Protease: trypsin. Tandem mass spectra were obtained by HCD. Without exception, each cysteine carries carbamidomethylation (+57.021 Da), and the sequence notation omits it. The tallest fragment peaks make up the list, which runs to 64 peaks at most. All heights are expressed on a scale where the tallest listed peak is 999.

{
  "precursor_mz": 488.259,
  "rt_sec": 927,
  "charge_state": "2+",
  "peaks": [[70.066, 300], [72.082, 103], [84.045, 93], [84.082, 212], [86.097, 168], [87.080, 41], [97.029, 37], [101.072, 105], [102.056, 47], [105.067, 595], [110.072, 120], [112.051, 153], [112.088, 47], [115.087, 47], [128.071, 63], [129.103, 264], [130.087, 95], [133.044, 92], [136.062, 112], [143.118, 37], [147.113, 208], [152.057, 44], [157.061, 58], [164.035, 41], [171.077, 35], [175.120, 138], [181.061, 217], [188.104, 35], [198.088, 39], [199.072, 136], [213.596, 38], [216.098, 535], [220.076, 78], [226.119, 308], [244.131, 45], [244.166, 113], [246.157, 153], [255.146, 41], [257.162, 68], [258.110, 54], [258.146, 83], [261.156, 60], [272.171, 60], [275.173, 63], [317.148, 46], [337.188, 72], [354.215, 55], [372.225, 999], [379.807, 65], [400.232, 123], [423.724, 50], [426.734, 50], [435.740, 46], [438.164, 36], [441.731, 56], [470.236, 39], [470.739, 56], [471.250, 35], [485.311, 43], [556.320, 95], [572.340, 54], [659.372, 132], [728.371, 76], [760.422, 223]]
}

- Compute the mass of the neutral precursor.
  The m/z less the proton mass (1.00728), all multiplied by 2, is 974.503 Da.

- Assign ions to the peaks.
  - y1 +K, 147.11
- y2 +Q, 275.17
- y3 +P, 372.23
- y4 +I, 485.31
- y5 +S, 572.34
- y6 +S, 659.37
- y7 +T, 760.42
- b2 +SQ, 216.10
- b3 +T, 317.15
- y1-H2O, 129.10
- y1-NH3, 130.09
- y2-H2O, 257.16
- y2-NH3, 258.15
- y3-H2O, 354.22
- y8-H2O++, 435.74
- b2-H2O, 198.09
- b2-NH3, 199.07
- a2, 188.10
- int(PQ), 226.12
- Imm-P, 70.07
- Imm-Q-NH3, 84.05
- Imm-K-NH3, 84.08
- Imm-L/I, 86.10
- Imm-Q, 101.07

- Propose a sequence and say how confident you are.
  SQTSSIPQK, 99%

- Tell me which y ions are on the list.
  y1, y2, y3, y4, y5, y6 and y7.

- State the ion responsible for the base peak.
  The ion at m/z 372.225 is y3, corresponding to the last 3 residues (PQK), charge 1+.

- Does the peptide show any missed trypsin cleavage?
  Zero missed sites.